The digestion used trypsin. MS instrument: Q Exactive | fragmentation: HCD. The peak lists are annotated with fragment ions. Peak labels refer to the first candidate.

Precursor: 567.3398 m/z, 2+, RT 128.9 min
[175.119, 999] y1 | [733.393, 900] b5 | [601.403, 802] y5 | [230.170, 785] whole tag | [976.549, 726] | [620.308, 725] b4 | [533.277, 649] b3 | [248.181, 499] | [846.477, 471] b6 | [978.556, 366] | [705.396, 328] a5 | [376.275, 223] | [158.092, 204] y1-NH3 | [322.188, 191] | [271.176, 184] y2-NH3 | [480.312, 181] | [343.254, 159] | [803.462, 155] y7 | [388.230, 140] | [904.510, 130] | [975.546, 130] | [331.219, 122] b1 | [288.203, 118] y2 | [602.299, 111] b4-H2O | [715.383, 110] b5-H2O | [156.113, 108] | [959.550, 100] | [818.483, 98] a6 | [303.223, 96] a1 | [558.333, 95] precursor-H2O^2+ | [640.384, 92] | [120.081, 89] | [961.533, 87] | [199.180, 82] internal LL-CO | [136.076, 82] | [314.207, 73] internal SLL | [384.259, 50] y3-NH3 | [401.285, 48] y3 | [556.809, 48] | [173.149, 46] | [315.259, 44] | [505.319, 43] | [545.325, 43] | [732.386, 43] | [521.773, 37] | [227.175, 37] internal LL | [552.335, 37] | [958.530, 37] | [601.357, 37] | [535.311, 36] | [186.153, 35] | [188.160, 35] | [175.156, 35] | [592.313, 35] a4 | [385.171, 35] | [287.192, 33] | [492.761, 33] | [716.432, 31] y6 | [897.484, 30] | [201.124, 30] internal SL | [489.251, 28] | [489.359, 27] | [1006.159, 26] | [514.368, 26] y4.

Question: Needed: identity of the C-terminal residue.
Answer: Arginine, i.e. R.

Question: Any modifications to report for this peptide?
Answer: Yes - a TMT 6/10/11-plex tag on the N-terminus.

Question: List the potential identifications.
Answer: [TMT6plex]-TSDSLLLR
Estimated confidence: firm
Close rivals: none found

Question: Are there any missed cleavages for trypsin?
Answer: Missed cleavages: none.

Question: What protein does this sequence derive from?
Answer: Tenascin-X (TNXB, P22105), residues 1074 to 1081.

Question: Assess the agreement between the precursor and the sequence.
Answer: Error in ppm: -0.4 (calculated m/z 567.3400).

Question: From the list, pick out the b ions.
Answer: b1, b3, b4, b5 and b6.